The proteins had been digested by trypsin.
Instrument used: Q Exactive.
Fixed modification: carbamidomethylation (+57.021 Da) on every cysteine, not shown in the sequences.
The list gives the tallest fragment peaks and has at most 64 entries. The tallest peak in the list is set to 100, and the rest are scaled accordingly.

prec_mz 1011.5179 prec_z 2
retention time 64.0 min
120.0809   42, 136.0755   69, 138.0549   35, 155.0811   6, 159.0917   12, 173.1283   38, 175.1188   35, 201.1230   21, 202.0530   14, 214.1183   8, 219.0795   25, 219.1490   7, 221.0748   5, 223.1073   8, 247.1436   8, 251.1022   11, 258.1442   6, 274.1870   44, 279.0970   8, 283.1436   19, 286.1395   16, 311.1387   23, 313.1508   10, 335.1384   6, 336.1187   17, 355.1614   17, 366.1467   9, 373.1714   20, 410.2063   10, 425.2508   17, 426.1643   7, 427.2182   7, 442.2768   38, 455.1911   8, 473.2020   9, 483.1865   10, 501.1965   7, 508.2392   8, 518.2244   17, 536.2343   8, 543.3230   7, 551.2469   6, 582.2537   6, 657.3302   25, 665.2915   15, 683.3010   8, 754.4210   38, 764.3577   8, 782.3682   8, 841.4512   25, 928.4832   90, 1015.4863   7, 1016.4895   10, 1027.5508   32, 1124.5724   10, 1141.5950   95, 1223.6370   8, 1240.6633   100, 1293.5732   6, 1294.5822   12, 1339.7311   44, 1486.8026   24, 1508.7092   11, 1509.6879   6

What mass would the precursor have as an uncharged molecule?
With 1.00728 as the proton mass, (m/z − 1.00728) × 2 = 2021.021 Da.

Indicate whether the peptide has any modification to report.
Negative.

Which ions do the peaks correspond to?
120.0809 F immonium; 136.0755 Y immonium; 155.0811 internal-PG; 173.1283 a2; 175.1188 y1; 201.1230 b2; 214.1183 internal-VN; 219.1490 internal-FV-CO; 247.1436 internal-FV; 251.1022 internal-DY-CO; 258.1442 b3; 279.0970 internal-DY; 283.1436 internal-YF-CO; 286.1395 internal-LGD; 311.1387 internal-YF; 313.1508 internal-PNT; 336.1187 internal-GDY; 355.1614 b4-H2O; 373.1714 b4; 410.2063 internal-YFV; 425.2508 y4-NH3; 426.1643 internal-DYF; 442.2768 y4; 483.1865 internal-GDYF; 508.2392 a5; 518.2244 b5-H2O; 536.2343 b5; 543.3230 y5; 665.2915 b6-H2O; 683.3010 b6; 754.4210 y7; 764.3577 b7-H2O; 782.3682 b7; 841.4512 y8; 928.4832 y9; 1027.5508 y10; 1124.5724 y11-NH3; 1141.5950 y11; 1223.6370 y12-NH3; 1240.6633 y12; 1339.7311 y13; 1486.8026 y14

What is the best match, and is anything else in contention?
- SLGDYFVVNVSSPNTPGLR (99%)

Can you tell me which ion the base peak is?
For m/z 1240.6633, the assignment is y12: the last 12 residues (VNVSSPNTPGLR), charge 1+.